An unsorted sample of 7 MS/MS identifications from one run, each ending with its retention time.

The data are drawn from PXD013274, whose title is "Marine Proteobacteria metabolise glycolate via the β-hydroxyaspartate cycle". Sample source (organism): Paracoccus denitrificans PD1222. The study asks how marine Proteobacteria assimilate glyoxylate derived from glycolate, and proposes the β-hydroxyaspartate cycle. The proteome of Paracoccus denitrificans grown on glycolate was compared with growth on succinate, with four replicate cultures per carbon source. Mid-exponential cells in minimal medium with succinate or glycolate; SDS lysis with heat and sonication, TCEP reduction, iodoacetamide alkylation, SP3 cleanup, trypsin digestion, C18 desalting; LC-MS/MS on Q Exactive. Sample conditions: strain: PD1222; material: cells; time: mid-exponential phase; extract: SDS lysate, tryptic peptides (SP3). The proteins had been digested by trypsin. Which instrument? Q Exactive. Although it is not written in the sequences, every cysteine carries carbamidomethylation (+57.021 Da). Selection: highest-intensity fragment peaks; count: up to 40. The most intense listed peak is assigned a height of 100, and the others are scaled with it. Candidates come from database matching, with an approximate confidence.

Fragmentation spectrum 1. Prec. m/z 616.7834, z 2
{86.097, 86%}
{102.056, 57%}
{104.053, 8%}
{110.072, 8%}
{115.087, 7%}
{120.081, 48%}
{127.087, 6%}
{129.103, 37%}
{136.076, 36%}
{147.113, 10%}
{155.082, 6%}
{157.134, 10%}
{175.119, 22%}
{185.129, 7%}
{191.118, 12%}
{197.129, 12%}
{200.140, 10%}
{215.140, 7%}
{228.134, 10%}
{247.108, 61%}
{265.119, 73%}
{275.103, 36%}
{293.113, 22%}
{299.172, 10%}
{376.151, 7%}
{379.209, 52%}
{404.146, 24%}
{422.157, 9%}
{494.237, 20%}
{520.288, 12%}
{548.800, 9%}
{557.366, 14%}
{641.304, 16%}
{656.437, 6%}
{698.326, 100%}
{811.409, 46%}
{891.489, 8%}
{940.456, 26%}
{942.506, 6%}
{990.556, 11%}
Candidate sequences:
1) EYELGFDGFR | firm
Peak assignments:
* 86.10 = imm L/I
* 102.06 = a1
* 120.08 = imm F
* 136.08 = imm Y
* 175.12 = y1
* 265.12 = a2
* 275.10 = b2-H2O
* 293.11 = b2
* 379.21 = y3
* 404.15 = b3-H2O
* 422.16 = b3
* 494.24 = y4
* 641.30 = y5
* 698.33 = y6
* 811.41 = y7
* 940.46 = y8
tR = 77.9 min

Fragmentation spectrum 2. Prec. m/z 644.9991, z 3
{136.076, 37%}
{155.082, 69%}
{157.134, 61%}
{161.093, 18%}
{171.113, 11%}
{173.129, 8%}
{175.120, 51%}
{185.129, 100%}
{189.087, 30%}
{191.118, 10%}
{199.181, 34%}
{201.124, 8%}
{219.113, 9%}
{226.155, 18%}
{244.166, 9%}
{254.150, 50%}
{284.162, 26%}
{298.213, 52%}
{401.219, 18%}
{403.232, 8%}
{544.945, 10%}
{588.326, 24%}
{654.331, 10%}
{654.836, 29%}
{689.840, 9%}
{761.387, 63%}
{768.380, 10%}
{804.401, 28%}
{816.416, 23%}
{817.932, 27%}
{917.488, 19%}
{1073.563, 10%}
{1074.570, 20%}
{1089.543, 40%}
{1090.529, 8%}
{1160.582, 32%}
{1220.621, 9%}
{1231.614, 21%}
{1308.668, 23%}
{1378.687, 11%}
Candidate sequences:
1) TSIPGVFAAGDLTDHIYR | firm
Peak assignments:
* 136.08 = imm Y
* 161.09 = a2
* 175.12 = y1
* 189.09 = b2
* 254.15 = internal PGV
* 284.16 = b3-H2O
* 401.22 = internal PGVF
* 588.33 = y4
* 689.84 = y12++
* 804.40 = y6
* 816.42 = y15++
* 917.49 = y7
* 1089.54 = y9
* 1160.58 = y10
* 1231.61 = y11
* 1378.69 = y12
tR = 89.7 min

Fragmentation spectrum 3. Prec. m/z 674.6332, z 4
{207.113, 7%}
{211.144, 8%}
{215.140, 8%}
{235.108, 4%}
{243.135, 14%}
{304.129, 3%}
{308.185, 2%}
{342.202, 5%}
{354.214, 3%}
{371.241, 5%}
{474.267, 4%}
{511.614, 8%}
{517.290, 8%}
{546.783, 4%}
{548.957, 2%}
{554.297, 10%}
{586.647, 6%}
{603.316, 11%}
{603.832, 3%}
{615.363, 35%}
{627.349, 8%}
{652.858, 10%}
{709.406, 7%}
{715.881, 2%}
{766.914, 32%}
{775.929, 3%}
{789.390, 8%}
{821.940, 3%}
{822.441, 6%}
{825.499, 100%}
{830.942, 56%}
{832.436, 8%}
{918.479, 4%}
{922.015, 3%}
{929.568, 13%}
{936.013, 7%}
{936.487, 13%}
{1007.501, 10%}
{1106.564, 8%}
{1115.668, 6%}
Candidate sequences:
1) RLIEDGRDHLVLDQPLPLPFPVR | firm
Peak assignments:
* 211.14 = internal PL
* 308.19 = y5++
* 354.21 = y3-NH3
* 371.24 = y3
* 511.61 = b13+++
* 546.78 = b9++
* 554.30 = b14+++
* 586.65 = b15+++
* 615.36 = y5
* 627.35 = b5
* 652.86 = b11++
* 709.41 = b12++
* 766.91 = b13++
* 821.94 = b14-H2O++
* 822.44 = b14-H2O++ isotope
* 825.50 = y7
* 830.94 = b14++
* 936.01 = b16++
Another precursor seems to contribute: LEVAFWELGRE (2+), giving b2 243.14, b3 342.20, y4 474.27, y6 789.39, y8 1007.50, y9 1106.56
tR = 101.6 min

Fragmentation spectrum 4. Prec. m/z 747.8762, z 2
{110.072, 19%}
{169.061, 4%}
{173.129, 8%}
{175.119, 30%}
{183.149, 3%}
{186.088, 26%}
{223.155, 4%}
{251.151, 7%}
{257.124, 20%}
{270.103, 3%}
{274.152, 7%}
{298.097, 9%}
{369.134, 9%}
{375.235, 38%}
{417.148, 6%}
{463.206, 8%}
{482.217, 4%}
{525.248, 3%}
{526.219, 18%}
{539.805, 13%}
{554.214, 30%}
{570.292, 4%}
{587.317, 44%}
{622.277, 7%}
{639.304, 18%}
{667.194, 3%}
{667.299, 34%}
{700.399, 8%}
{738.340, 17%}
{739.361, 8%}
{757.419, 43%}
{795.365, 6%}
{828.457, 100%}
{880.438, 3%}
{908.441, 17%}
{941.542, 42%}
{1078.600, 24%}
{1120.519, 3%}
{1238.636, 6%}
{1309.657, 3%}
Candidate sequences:
1) GQACHIAGLPDSLR | firm
Peak assignments:
* 110.07 = imm H
* 169.06 = b2-NH3
* 175.12 = y1
* 186.09 = b2
* 223.16 = internal HI-CO
* 251.15 = internal HI
* 257.12 = b3
* 270.10 = internal CH-CO
* 298.10 = internal CH
* 369.13 = internal ACH
* 375.24 = y3
* 482.22 = internal ACHI
* 526.22 = a5
* 539.81 = y10++
* 554.21 = b5
* 570.29 = y5-NH3
* 587.32 = y5
* 639.30 = a6
* 667.30 = b6
* 700.40 = y6
* 738.34 = b7
* 739.36 = prec-NH3++
* 757.42 = y7
* 828.46 = y8
* 908.44 = b9
* 941.54 = y9
* 1078.60 = y10
* 1120.52 = b11
* 1238.64 = y11
* 1309.66 = y12
tR = 48.3 min

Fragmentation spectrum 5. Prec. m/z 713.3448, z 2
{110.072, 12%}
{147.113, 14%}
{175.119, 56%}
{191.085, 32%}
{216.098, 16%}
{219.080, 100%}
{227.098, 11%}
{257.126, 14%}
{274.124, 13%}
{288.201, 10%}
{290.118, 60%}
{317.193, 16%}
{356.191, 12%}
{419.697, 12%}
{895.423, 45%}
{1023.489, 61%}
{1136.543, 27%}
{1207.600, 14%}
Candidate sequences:
1) M[+15.9949]AAIQNDYSVAAR | firm
Peak assignments:
* 175.12 = y1
* 191.09 = a2
* 219.08 = b2
* 290.12 = b3
* 317.19 = y3
* 356.19 = internal IQN
* 895.42 = y8
* 1023.49 = y9
* 1207.60 = y11
tR = 40.7 min

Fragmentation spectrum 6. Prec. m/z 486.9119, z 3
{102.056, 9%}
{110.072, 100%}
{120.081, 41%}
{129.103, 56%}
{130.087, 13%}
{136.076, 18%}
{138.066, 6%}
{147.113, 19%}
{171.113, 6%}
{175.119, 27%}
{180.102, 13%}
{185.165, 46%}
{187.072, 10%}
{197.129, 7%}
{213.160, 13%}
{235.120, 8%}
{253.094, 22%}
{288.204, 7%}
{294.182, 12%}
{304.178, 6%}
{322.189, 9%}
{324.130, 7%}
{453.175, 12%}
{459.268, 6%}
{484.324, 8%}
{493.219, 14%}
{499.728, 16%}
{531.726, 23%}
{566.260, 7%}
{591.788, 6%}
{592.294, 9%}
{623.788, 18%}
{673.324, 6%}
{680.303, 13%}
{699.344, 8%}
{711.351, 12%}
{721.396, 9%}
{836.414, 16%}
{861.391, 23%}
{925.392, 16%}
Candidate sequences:
1) IVALHGEM[+15.9949]VSACR | firm
Peak assignments:
* 102.06 = imm E
* 110.07 = imm H
* 171.11 = internal VA
* 175.12 = y1
* 185.17 = a2
* 187.07 = internal GE
* 213.16 = b2
* 322.19 = internal ALH
* 324.13 = internal HGE
* 493.22 = y4
* 499.73 = y9-CH4SO++
* 531.73 = y9++
* 591.79 = y11-CH4SO++
* 592.29 = y5
* 623.79 = y11++
* 673.32 = y12++
* 861.39 = y8-CH4SO
* 925.39 = y8
tR = 38.3 min

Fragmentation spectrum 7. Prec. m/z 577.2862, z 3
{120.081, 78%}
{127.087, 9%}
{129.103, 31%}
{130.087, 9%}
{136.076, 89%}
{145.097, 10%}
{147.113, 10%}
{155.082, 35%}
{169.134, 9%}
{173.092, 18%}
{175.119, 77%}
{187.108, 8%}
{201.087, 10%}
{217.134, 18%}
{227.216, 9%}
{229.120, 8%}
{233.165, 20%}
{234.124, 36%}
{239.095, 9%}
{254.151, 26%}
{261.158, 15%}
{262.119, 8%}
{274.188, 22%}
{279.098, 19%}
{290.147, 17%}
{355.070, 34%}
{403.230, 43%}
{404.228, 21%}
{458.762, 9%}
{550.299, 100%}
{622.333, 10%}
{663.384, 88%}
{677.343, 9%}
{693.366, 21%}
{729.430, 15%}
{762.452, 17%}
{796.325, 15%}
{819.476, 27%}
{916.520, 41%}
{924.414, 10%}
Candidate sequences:
1) ATYDYAEPGVIFIDR | firm
Peak assignments:
* 120.08 = imm F
* 136.08 = imm Y
* 145.10 = a2
* 155.08 = b2-H2O
* 173.09 = b2
* 175.12 = y1
* 201.09 = internal AE
* 229.12 = internal ID
* 233.17 = internal IF-CO
* 254.15 = internal PGV
* 261.16 = internal IF
* 279.10 = internal YD
* 290.15 = y2
* 403.23 = y3
* 550.30 = y4
* 663.38 = y5
* 762.45 = y6
* 819.48 = y7
* 916.52 = y8
tR = 88.6 min